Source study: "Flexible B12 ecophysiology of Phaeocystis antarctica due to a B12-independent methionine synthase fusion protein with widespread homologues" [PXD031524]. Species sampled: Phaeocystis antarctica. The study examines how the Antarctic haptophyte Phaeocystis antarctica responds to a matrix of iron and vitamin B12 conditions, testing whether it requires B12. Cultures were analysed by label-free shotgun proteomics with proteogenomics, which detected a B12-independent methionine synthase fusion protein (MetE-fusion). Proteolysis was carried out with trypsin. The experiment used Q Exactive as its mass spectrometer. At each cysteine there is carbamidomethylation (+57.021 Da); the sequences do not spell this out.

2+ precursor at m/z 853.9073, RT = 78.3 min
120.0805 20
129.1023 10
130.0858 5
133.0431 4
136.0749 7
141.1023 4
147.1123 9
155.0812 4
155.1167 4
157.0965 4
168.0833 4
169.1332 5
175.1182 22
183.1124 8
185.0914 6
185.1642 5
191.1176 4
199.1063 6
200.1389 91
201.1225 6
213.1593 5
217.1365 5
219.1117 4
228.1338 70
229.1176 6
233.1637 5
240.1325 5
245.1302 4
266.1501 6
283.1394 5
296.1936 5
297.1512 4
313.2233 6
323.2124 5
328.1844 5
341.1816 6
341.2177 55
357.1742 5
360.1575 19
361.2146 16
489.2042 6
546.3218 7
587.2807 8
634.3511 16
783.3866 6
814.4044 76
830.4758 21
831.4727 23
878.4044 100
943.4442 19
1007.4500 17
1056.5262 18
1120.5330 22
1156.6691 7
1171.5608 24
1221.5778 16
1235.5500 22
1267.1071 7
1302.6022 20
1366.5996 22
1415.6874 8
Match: NILMDLEPGTM[+15.9949]DSVR
Conf.: 99%
Other contenders: nothing close
Mods: oxidation on M11
Protein: Tubulin beta chain (PANT1444_LOCUS3371, A0A7S0E3J5)
Species: Phaeocystis antarctica
Fragment assignments:
155.08  internal-PG
175.12  y_1
200.14  a_2
201.12  internal-DL-28
217.14  internal-LM-28
228.13  b_2
229.12  internal-DL
245.13  internal-LM
313.22  a_3
323.21  b_3-18
341.22  b_3
360.16  internal-LMD
361.21  y_3
489.20  internal-MDLE
587.28  b_5
814.40  y_8-64
878.40  y_8
943.44  y_9-64
1007.45  y_9
1056.53  y_10-64
1120.53  y_10
1171.56  y_11-64
1235.55  y_11
1302.60  y_12-64
1366.60  y_12
1415.69  y_13-64